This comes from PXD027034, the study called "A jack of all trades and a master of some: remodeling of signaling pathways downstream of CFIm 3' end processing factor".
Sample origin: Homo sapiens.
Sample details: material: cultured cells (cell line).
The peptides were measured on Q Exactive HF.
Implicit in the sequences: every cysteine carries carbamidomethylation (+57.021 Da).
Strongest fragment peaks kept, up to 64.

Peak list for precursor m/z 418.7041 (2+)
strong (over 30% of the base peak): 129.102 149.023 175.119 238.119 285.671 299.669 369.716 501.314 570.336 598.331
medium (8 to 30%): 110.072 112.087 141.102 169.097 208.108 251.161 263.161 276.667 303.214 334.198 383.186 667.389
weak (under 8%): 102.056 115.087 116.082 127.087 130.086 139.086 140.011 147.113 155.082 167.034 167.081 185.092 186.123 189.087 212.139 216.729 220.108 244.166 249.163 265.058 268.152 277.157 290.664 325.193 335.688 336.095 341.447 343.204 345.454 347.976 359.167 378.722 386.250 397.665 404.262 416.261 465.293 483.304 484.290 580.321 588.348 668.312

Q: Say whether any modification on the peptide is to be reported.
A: Yes. What should be reported: phosphorylation on S3.

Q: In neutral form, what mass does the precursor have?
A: 835.394 Da; that is (m/z − 1.00728) times 2.

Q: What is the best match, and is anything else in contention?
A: APS(ph)PTKR
Posterior probability: 99%

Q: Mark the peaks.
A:
175.119	y1+
303.214	y2+
404.262	y3+
501.314	y4+
251.161	y4++
668.312	y5+
383.186	y6++
169.097	b2+
336.095	b3+
386.250	y3-H2O+
483.304	y4-H2O+
484.290	y4-NH3+
570.336	y5-H3PO4+
285.671	y5-H3PO4++
667.389	y6-H3PO4+
334.198	y6-H3PO4++
238.119	b3-H3PO4+
141.102	a2+
369.716	precursor-H3PO4++
265.058	internal PS(ph)
112.087	imm R-NH3

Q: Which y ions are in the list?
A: y1, y2, y3, y4, y5 and y6.

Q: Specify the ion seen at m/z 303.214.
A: For m/z 303.214, the assignment is y2+: the last 2 residues (KR), charge 1+.